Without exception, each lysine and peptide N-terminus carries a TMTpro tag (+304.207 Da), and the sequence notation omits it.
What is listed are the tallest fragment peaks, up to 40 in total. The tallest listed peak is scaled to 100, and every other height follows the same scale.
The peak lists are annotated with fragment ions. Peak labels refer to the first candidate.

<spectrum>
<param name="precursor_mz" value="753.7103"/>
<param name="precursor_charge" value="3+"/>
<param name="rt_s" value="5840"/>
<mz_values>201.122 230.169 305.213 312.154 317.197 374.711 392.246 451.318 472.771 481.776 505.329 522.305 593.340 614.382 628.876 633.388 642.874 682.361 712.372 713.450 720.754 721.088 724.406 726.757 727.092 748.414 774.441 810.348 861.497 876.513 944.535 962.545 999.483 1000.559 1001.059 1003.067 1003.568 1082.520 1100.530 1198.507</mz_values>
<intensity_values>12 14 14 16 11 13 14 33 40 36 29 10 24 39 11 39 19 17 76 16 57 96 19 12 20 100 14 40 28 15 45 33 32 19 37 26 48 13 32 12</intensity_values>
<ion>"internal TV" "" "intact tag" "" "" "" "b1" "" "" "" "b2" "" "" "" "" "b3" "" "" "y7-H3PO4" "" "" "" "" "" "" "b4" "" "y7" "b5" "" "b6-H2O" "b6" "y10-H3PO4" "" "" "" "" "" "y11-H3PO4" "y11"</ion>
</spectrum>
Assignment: SIQDLTVTGTEPGQVSS[+79.9663]R (confidence 0.95)
Calculated mass: 2258.1116 Da
Intensity explained: 43%
Bonds covered: 8 of 17
Neutral mass: 2258.109 Da

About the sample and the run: Sample conditions: fraction: 1. Digestion enzyme: trypsin. Ions fragmented via HCD.